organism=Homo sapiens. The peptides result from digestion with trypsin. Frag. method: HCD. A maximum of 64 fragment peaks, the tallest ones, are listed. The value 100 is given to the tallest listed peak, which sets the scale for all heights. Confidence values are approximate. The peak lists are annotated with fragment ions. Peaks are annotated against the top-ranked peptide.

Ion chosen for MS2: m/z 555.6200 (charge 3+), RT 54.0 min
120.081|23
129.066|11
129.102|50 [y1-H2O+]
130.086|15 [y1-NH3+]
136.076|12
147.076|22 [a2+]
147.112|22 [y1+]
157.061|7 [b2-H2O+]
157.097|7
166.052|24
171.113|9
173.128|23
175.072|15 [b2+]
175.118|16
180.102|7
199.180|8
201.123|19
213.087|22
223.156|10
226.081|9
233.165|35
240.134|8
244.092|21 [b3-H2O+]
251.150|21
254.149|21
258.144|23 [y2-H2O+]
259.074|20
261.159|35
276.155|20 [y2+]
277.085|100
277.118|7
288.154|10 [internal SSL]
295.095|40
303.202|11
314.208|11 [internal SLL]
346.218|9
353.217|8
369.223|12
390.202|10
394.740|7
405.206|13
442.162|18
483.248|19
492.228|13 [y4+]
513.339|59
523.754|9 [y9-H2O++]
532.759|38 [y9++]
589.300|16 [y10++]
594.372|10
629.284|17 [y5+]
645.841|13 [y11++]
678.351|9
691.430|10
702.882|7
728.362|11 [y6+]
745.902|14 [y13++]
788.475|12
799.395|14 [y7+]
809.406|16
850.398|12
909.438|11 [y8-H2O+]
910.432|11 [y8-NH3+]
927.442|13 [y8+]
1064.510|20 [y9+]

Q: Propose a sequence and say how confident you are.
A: SSSLLIHQAVHTDEK
Estimated confidence: 99%
Next best: -

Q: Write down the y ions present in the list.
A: y1, y2, y4, y5, y6, y7, y8, y9, y10, y11 and y13.

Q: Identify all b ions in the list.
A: b2.

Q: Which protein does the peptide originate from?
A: Zinc finger protein 239 (ZNF239, Q16600), residues 247 to 261.

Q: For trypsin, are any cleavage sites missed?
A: Zero.